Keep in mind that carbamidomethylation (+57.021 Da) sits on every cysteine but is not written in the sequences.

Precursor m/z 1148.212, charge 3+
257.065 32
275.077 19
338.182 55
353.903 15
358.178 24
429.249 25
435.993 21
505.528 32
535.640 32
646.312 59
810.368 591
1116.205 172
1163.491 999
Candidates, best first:
1. FGLPAYTNVQYPFPVEPPYVPDENPTGDYR [0.60]
2. another sequence or form [0.40]
Explained peaks:
mz,ion
338.18,y2
1163.49,y10
810.37,y14(2+)
358.18,internal PPY

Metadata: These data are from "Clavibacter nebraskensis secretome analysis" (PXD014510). The sample derives from Clavibacter nebraskensis NCPPB 2581. The sample: material: bacterial secretome; strain: DOAB232 (weakly aggressive); medium: tomato xylem sap (non-host). Protease: trypsin. Measurements were performed with Q Exactive as the instrument.